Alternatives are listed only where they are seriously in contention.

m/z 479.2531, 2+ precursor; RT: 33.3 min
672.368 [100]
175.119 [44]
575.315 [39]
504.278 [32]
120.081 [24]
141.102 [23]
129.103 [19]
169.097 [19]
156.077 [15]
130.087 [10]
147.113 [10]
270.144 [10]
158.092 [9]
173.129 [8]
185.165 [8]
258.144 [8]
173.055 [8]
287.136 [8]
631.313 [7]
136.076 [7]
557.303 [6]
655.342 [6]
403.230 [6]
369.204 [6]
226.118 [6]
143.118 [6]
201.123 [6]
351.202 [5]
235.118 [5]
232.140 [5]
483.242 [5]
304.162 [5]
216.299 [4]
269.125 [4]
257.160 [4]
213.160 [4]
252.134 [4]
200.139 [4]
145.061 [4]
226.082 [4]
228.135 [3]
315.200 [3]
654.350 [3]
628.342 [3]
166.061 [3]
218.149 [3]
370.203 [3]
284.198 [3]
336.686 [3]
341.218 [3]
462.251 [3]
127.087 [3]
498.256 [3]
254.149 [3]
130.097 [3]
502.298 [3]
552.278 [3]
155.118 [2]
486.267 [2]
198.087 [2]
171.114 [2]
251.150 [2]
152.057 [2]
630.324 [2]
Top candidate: DGIPATVER
Conf.: 99%
Not ruled out: n/a
PTMs: none | Molecular formula: C40H68N12O15 | Theoretical neutral mass: 956.4927 Da | Error: -1.1 ppm | Backbone bonds with an ion: 7 of 8 | From protein: Large ribosomal subunit protein uL2 (rplB, B4F1I7) | Protein's organism: Proteus mirabilis
Peak labels: 175.119 [y1], 304.162 [y2], 403.230 [y3], 504.278 [y4], 575.315 [y5], 672.368 [y6], 336.686 [y6^2+], 173.055 [b2], 654.350 [b7], 158.092 [y1-NH3], 287.136 [y2-NH3], 486.267 [y4-H2O], 557.303 [y5-H2O], 655.342 [y6-NH3], 145.061 [a2], 258.144 [a3], 141.102 [PA-CO internal], 143.118 [GI-CO internal], 169.097 [PA internal], 171.114 [GI internal], 173.129 [TV-CO internal], 201.123 [TV internal], 252.134 [PAT-H2O internal], 270.144 [PAT internal], 498.256 [PATVE internal]

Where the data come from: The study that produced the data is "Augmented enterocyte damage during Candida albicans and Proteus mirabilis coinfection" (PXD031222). Organisms in this study: Candida albicans and Proteus mirabilis HI4320. Conditions of this sample: strain: HI4320; medium: KBM cell culture medium; treatment: none (unconditioned medium); time: 5 h. The proteins were cleaved with trypsin. What were the spectra measured on? Q Exactive HF.